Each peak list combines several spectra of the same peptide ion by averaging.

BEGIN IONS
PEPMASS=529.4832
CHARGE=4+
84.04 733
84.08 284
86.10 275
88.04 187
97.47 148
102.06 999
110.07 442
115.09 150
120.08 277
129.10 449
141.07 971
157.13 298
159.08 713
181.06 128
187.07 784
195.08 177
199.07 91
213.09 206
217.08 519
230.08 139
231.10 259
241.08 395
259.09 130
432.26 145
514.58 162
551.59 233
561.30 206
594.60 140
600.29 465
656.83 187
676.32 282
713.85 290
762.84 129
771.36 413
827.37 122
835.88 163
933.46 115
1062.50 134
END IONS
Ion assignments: 432.26 y3 | 561.30 y4 | 676.32 y5 | 933.46 y7 | 1062.50 y8 | 600.29 y9^2+ | 656.83 y10^2+ | 713.85 y11^2+ | 771.36 y12^2+ | 514.58 y12^3+ | 835.88 y13^2+ | 187.07 b2 | 129.10 y1-H2O | 762.84 y12-NH3^2+ | 827.37 y13-NH3^2+ | 159.08 a2 | 230.08 N(+0.98)N internal | 231.10 EE-CO internal | 241.08 EE-H2O internal | 259.09 EE internal | 84.04 imm. E-H2O | 84.08 imm. K-NH3 | 86.10 imm. L/I | 88.04 imm. D | 102.06 imm. E | 110.07 imm. H
Sequence: ADEEEN(+0.98)NLHEEKDEERK
Probability: 90%
Close rivals: ADEEENN(+0.98)LHEEKDEERK 10%
Mods: deamidation on N6
Matched intensity: 72%
From protein: Formate dehydrogenase-O iron-sulfur subunit (fdoH, P0AAJ5)
Residues: 284-300
Taxon: Escherichia coli
Residues the ladder does not order: A1-D2, E11-K12, E15-K17

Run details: The sample comes from Escherichia coli. Fragmentation mode: HCD.